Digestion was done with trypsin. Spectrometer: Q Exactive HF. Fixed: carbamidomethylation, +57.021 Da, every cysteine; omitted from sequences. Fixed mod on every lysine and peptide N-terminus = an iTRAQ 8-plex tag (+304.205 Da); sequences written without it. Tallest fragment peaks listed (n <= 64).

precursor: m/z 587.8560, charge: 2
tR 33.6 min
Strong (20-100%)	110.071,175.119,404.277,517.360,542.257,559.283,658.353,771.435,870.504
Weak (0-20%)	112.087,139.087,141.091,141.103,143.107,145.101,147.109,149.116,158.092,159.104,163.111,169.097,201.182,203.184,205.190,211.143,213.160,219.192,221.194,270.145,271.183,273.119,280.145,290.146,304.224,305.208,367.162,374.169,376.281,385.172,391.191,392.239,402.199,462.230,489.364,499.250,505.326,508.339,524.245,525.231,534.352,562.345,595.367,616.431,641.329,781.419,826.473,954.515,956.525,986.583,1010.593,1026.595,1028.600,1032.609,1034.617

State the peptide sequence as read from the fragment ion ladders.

At charge 2+, a precursor m/z of 587.8560 gives a neutral mass of 1173.697 Da.

Start at 19.018 (water plus a proton) and follow the y series from the C-terminus:
y1 175.119: +156.101 = R
y2 290.146: +115.027 = D
y3 391.191: +101.045 = T
y4 462.230: +71.039 = A
y5 559.283: +97.053 = P
y6 658.353: +99.070 = V
y7 771.435: +113.082 = L/I
From: last y ion; to: whole peptide (MH+); difference: 403.27 = V with the terminal +304.21

b-ion series, N-terminus onward, starting at 1.007 (a proton):
b1 404.277: +403.270 = V with the terminal +304.21
b2 517.360: +113.083 = L/I
b3 616.431: +99.071 = V

VLVPATDR matches; calculated mass 1173.702 Da. Telling L from I takes more than these masses.

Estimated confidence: 99%
Ions assigned: 175.119: y1; 771.435: y7; 559.283: y5; 404.277: b1; 517.360: b2; 542.257: y5-NH3; 658.353: y6; 616.431: b3; 385.172: internal PATD; 169.097: internal PA; 376.281: a1; 270.145: internal PAT; 374.169: y3-NH3; 158.092: y1-NH3; 280.145: y5(2+); 213.160: internal LV; 273.119: y2-NH3; 112.087: Imm-R-NH3; 141.103: internal PA-CO; 462.230: y4; 489.364: a2; 290.146: y2; 641.329: y6-NH3; 391.191: y3